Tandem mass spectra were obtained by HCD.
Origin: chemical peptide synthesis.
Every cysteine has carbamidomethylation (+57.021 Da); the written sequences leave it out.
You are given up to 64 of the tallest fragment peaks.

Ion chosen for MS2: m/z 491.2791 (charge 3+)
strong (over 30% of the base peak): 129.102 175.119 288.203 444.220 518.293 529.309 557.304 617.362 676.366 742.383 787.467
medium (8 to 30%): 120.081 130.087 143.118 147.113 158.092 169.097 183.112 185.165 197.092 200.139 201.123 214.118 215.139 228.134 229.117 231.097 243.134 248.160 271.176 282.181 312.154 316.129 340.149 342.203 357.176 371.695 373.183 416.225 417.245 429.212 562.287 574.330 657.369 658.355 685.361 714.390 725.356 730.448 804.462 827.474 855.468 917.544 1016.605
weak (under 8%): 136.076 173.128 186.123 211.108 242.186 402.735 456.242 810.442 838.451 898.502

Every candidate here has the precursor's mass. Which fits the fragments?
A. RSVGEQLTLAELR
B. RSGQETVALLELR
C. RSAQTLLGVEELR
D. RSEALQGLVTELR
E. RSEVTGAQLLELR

Answer: D (RSEALQGLVTELR). Looking at matched b and y ions, we get 4 for A, 5 for B, 7 for C, 14 for D and 5 for E.

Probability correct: 99%
Peak annotations:
mz,ion
175.119,y1 +R
288.203,y2 +L
417.245,y3 +E
518.293,y4 +T
617.362,y5 +V
730.448,y6 +L
787.467,y7 +G
373.183,b3 +RSE
444.220,b4 +A
557.304,b5 +L
685.361,b6 +Q
742.383,b7 +G
371.695,b7^2
855.468,b8 +L
158.092,y1-17
271.176,y2-17
898.502,y8-17
725.356,b7-17
416.225,a4
529.309,a5
657.369,a6
714.390,a7
827.474,a8
173.128,int. VT-28
183.112,int. VT-18
201.123,int. VT
215.139,int. EL-28
231.097,int. TE
243.134,int. EL